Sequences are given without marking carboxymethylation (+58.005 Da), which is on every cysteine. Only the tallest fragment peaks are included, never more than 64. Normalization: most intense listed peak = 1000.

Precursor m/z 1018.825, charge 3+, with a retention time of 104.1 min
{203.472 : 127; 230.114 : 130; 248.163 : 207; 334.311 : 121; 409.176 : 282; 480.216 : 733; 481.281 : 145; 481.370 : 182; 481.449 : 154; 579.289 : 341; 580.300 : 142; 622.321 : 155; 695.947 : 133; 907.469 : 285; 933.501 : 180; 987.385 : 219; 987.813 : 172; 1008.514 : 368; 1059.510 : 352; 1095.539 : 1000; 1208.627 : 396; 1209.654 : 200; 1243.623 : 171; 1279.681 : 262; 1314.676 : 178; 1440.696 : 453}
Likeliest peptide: TEDSGLQTQVIAAATQCALSTSQLVACTK
P(correct): 90%
Modified residues: only the fixed ones
Formula: C125H212N34O50S2
Calculated monoisotopic mass: 3053.4533 Da
Backbone bonds with an ion: 13 of 28
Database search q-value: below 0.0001
Source protein: Talin-1 (Tln1, P26039)
Organism: Mus musculus
Neutral mass: 3053.453 Da
Peaks accounted for: 1095.54 -> y10; 480.22 -> y4; 1440.70 -> y13; 1208.63 -> y11; 1008.51 -> y9; 1059.51 -> b10; 579.29 -> y5; 907.47 -> y8; 409.18 -> y3; 1279.68 -> y12; 248.16 -> y2; 1314.68 -> b13; 1243.62 -> b12; 230.11 -> internal QT

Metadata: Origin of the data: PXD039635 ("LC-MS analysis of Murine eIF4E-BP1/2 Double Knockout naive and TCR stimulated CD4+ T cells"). Origin (species): Mus musculus. Conditions of this sample: material: CD4+ T cells. Digestion enzyme: trypsin. The instrument used was Orbitrap Fusion.